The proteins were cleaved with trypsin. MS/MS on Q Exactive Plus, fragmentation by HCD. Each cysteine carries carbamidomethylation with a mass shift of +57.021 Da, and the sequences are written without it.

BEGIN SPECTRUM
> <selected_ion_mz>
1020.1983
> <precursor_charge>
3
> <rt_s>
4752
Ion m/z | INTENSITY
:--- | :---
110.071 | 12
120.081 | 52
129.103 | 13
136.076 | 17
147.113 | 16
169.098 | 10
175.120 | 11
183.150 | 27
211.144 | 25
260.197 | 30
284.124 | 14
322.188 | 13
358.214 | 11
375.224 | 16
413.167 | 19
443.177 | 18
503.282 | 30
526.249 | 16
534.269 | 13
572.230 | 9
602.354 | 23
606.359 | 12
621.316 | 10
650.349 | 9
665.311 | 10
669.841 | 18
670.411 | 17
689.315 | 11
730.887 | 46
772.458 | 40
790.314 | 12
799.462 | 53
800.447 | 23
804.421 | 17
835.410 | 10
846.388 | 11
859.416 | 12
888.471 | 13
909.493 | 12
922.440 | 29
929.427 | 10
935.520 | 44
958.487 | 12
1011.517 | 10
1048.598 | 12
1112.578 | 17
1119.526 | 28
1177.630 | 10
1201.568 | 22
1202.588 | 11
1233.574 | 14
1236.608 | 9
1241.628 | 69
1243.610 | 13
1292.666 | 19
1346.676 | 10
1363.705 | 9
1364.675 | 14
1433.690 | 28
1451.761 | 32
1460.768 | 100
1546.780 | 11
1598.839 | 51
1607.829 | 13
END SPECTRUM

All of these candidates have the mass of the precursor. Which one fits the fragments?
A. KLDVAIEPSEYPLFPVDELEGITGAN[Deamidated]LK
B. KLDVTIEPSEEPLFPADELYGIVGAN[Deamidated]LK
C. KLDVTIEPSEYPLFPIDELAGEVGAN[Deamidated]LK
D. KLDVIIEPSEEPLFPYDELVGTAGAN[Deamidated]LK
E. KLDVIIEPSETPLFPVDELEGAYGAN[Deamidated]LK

KLDVTIEPSEEPLFPADELYGIVGAN[Deamidated]LK, candidate B. The number of matched b and y ions is 4 for A, 24 for B, 8 for C, 4 for D and 4 for E.

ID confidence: 99%
Fragment annotation: {"147.113": "y1", "260.197": "y2", "375.224": "y3", "503.282": "y5", "602.354": "y6", "772.458": "y8", "935.520": "y9", "1048.598": "y10", "1177.630": "y11", "1292.666": "y12", "1363.705": "y13", "1460.768": "y14", "730.887": "y14(2+)", "1607.829": "y15", "804.421": "y15(2+)", "909.493": "y17(2+)", "670.411": "b6", "799.462": "b7", "1112.578": "b10", "1241.628": "b11", "621.316": "b11(2+)", "669.841": "b12(2+)", "1451.761": "b13", "1598.839": "b14", "129.103": "y1-18", "1346.676": "y13-17", "169.098": "internal PA", "183.150": "internal PL-28", "211.144": "internal PL", "284.124": "internal PAD", "358.214": "internal PLF", "413.167": "internal PADE", "443.177": "internal EPSE", "526.249": "internal PADEL", "689.315": "internal PADELY", "120.081": "Imm-F", "136.076": "Imm-Y"}